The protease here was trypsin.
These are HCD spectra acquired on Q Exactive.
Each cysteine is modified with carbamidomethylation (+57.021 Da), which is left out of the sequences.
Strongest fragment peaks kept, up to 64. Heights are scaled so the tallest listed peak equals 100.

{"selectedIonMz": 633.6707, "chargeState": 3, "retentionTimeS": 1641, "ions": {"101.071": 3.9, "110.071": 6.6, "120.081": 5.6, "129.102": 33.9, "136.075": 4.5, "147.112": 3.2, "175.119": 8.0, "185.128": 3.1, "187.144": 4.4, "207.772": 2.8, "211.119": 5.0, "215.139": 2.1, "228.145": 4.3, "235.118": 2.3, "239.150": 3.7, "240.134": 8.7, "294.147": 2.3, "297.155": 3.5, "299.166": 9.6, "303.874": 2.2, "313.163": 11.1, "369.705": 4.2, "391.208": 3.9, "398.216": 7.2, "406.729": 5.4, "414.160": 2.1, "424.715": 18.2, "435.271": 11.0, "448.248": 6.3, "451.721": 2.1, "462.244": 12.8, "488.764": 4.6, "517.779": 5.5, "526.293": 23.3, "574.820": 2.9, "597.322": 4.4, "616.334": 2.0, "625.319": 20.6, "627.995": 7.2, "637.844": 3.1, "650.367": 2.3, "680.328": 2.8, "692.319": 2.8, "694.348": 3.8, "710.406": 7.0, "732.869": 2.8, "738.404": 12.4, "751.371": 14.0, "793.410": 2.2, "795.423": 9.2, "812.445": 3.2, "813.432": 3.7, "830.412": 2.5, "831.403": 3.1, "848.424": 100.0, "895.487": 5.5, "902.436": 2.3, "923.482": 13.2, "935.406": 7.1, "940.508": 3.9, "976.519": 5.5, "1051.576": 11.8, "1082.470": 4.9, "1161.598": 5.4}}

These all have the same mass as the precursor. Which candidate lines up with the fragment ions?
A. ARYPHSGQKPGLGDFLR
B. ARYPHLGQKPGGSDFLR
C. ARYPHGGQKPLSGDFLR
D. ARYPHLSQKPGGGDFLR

B: ARYPHLGQKPGGSDFLR. Matched b and y ions per candidate: 8 for A, 24 for B, 9 for C and 11 for D.

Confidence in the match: firm
Peak annotations: y8 848.424 | b9²⁺ 526.293 | b5 625.319 | y8²⁺ 424.715 | y7 751.371 | b8 923.482 | b8²⁺ 462.244 | b6 738.404 | b9 1051.576 | b5²⁺ 313.163 | y3 435.271 | b7 795.423 | y1 175.119 | b7²⁺ 398.216 | precursor-NH3³⁺ 627.995 | a6 710.406 | imm H 110.071 | imm F 120.081 | b9-NH3²⁺ 517.779 | y9 976.519 | a8 895.487 | y11 1161.598 | b2-NH3 211.119 | y9²⁺ 488.764 | imm Y 136.075 | a5 597.322 | b2 228.145 | b6²⁺ 369.705 | imm Q 101.071 | b3 391.208 | y6 694.348 | y8-NH3 831.403 | y12²⁺ 637.844 | b10²⁺ 574.820 | b14²⁺ 732.869 | y8-H2O 830.412 | internal PH 235.118 | internal PGGSD 414.160